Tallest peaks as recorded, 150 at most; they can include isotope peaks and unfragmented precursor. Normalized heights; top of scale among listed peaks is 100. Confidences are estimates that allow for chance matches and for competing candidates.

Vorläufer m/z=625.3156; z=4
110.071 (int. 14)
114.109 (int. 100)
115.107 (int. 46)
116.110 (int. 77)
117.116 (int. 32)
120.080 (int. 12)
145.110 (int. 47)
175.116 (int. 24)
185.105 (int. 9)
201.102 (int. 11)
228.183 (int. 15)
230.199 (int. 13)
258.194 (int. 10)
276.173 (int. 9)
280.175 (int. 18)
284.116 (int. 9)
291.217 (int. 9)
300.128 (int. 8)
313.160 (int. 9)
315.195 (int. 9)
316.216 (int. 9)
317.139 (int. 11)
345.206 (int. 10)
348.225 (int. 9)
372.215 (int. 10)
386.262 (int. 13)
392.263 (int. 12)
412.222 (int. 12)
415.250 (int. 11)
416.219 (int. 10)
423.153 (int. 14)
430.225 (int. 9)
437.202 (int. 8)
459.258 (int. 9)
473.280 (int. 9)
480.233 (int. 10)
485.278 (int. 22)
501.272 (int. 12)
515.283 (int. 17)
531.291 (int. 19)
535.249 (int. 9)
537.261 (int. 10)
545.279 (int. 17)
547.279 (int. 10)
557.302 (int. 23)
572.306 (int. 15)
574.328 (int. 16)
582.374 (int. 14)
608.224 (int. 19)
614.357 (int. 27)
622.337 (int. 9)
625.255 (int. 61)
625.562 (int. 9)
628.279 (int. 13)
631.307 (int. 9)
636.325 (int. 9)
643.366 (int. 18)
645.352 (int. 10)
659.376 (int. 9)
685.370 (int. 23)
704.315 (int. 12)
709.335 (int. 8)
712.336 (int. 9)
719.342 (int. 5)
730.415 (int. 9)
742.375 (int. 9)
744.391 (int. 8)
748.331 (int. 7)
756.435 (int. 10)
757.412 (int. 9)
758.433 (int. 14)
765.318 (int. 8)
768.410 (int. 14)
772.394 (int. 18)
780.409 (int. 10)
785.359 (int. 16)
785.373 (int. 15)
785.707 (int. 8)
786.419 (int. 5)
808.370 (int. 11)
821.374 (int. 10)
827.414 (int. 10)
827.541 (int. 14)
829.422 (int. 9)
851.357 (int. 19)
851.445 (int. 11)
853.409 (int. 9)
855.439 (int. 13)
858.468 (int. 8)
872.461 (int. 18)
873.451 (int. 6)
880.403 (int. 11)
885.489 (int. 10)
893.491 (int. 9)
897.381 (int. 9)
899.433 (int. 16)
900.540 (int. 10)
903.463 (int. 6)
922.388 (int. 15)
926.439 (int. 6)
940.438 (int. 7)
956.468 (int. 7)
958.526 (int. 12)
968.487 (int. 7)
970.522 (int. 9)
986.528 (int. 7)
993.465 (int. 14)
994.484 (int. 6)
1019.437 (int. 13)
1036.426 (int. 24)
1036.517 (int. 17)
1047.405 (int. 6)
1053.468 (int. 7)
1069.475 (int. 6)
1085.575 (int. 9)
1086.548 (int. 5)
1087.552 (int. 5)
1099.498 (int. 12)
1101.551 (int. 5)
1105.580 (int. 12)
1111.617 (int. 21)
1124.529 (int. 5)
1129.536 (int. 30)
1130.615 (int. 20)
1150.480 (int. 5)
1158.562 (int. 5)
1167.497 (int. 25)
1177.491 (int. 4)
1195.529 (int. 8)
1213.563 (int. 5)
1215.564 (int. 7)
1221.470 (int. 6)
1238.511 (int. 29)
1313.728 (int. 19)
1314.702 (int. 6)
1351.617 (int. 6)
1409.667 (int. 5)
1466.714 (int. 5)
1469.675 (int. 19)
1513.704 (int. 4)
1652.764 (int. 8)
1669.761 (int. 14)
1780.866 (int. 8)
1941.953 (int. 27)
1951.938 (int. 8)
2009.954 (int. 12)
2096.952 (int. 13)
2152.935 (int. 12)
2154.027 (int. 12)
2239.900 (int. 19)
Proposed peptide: [+144.1021]-ISPDK[+144.1021]AETIAMNASRPC[+45.9877]GFR [99%]
Error: -6.0 ppm; Matched intensity: 35%; Cleavages seen: 11 of 19; Species: Acidithiobacillus ferrooxidans; Stretches of unproven order: P3-D4, A10-M11, A13-F19
Peaks accounted for: 114.11 (reporter ion), 115.11 (reporter ion), 116.11 (reporter ion), 117.12 (reporter ion), 120.08 (imm F), 145.11 (cleaved tag), 175.12 (y1), 230.20 (a1), 258.19 (b1), 415.25 (b5++), 473.28 (int(K[+144.1021]AE)), 515.28 (b7++), 557.30 (b4), 574.33 (int(K[+144.1021]AET)), 608.22 (y5-NH3), 628.28 (y11++), 780.41 (b12++), 851.36 (y7-NH3), 900.54 (b6), 922.39 (y8-NH3), 1036.43 (y9-NH3), 1053.47 (y9), 1130.62 (b8), 1167.50 (y10-NH3), 1238.51 (y11-NH3), 1351.62 (y12-NH3), 1469.68 (y13), 1669.76 (y15), 1941.95 (y16), 2154.03 (y18)

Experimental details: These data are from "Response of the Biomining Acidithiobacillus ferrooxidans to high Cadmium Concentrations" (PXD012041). Sample species: Acidithiobacillus ferrooxidans ATCC 53993. Conditions of this sample: strain: ATCC 53993; material: cells; itraq mix: control (114), adapted to 100 mM CdSO4 (115), 60 min shock in 75 mM CdSO4 (116). The digestion used trypsin. What were the spectra measured on? TripleTOF 5600.